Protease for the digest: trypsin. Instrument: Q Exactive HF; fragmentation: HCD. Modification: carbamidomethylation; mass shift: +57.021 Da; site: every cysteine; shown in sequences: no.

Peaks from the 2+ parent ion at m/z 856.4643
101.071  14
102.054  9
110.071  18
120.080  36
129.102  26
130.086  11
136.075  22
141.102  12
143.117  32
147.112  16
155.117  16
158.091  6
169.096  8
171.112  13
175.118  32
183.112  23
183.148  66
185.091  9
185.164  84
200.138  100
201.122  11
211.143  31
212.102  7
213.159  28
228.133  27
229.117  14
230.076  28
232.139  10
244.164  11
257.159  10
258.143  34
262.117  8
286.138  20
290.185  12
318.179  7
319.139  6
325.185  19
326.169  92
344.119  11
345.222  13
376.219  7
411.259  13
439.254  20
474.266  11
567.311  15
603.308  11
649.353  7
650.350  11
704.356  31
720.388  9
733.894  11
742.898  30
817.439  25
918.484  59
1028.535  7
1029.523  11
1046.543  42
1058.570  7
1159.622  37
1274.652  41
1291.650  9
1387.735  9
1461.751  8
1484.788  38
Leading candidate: NLPLDLQTLTEEAVR [99%]
Monoisotopic mass: 1710.9152 Da | Explained intensity: 63%
Fragment assignments: y(1) 175.12, y(3) 345.22, y(4) 474.27, y(5) 603.31, y(6) 704.36, y(7) 817.44, y(8) 918.48, y(9) 1046.54, y(10) 1159.62, y(11) 1274.65, y(12) 1387.74, y(13) 1484.79, y(13)^2+ 742.90, b(2) 228.13, b(3) 325.19, y(1)-NH3 158.09, y(2)-NH3 257.16, y(9)-H2O 1028.54, y(9)-NH3 1029.52, y(13)-H2O^2+ 733.89, b(6)-NH3 649.35, a(2) 200.14, internal AV-CO 143.12, internal AV 171.11, internal LP-CO 183.15, internal LD-CO 201.12, internal LP 211.14, internal LD 229.12, internal PLD 326.17, internal LPLD 439.25, internal PLDLQ 567.31, Imm-Q 101.07, Imm-E 102.05